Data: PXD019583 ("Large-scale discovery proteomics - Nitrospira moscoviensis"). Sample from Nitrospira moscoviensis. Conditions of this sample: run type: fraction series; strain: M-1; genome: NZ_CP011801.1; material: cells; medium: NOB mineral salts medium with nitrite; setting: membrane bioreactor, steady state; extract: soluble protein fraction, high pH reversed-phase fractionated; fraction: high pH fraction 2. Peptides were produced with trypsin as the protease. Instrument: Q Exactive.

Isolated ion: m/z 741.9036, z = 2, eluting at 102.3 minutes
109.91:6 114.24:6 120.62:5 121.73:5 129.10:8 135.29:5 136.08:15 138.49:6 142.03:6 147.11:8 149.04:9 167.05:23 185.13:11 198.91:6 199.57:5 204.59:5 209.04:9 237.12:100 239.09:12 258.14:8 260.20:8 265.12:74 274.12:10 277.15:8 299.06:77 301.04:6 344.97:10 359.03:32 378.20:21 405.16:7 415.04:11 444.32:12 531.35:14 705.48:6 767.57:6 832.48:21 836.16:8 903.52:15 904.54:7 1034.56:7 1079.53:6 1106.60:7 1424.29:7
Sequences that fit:
- TYLAMAMAVSALIK [99%]
Calculated monoisotopic mass: 1481.7986 Da | Intensity explained: 52% | Backbone bonds with an ion: 8 of 13 | Protein match: PhoH-like protein (ybeZ, A0A0K2GJL4) | Position in protein: 145-158 | Stretches of unproven order: T1-Y2, M5-A6, M7-V9, A11-L12
Marked peaks:
- a2, 237.12
- b2, 265.12
- b3, 378.20
- y8, 832.48
- immonium Y, 136.08
- y5, 531.35
- y4, 444.32
- int. LA, 185.13
- int. AMA, 274.12
- y1, 147.11
- int. AVS, 258.14
- y2, 260.20
- int. YL, 277.15
- y1-H2O, 129.10
- y10, 1034.56
- int. AMAM, 405.16